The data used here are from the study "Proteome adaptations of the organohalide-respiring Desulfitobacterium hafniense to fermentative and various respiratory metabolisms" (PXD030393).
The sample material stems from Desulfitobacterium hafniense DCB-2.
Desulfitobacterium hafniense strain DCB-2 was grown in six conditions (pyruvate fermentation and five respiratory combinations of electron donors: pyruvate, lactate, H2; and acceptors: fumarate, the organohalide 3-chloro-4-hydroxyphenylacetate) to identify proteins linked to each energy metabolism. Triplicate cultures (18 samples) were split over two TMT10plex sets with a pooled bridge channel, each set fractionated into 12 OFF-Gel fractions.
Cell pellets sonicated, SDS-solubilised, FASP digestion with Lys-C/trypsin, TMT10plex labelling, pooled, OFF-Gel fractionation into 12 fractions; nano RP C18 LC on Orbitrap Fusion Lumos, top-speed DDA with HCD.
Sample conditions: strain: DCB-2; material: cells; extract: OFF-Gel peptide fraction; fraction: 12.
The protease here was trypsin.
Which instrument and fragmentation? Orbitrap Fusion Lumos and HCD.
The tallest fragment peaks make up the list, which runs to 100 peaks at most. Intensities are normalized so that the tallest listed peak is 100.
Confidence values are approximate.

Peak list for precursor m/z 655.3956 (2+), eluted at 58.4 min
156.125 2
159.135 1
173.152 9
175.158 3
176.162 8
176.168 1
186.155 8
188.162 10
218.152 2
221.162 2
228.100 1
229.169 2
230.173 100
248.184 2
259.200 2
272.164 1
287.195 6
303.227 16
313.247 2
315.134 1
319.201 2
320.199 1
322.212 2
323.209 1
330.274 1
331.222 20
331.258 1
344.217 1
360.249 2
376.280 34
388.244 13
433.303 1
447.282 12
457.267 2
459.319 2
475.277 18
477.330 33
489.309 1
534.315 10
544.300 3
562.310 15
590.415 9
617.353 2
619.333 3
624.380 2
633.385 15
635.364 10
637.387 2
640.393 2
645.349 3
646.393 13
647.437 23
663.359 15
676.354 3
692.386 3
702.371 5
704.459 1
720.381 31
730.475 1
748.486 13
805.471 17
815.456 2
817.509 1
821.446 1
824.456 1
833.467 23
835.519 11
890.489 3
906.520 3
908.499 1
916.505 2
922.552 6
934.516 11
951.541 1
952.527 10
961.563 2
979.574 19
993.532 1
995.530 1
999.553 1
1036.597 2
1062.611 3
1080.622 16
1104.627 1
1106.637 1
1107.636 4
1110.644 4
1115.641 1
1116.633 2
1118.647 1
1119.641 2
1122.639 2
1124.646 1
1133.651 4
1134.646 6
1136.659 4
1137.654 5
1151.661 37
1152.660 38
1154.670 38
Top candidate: [+229.1629]-TGSSTGLTK[+229.1629]
Estimated probability: 0.99
Modified residues: a TMT 6/10/11-plex tag on the N-terminus and a TMT 6/10/11-plex tag on K9
Elemental formula: C50[13C]8H102N12[15N]2O19
Monoisotopic mass: 1308.7655 Da
Explained intensity: 63%
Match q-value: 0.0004
From protein: 4Fe-4S ferredoxin (Dhaf_0249, B8G0P8)
Taxon: Desulfitobacterium hafniense
Observed mass: 1308.777 Da
Residues the ladder does not order: none
Labelled peaks:
230.173 whole tag
272.164 internal TGL
303.227 a1+
331.222 b1+
360.249 a2+
376.280 y1+
388.244 b2+
447.282 a3+
457.267 b3-H2O+
459.319 y2-H2O+
475.277 b3+
477.330 y2+
534.315 a4+
544.300 b4-H2O+
562.310 b4+
590.415 y3+
635.364 a5+
645.349 b5-H2O+
646.393 prec-H2O++
647.437 y4+
663.359 b5+
692.386 a6+
702.371 b6-H2O+
720.381 b6+
730.475 y5-H2O+
748.486 y5+
805.471 a7+
815.456 b7-H2O+
817.509 y6-H2O+
833.467 b7+
835.519 y6+
906.520 a8+
916.505 b8-H2O+
922.552 y7+
934.516 b8+
961.563 y8-H2O+
979.574 y8+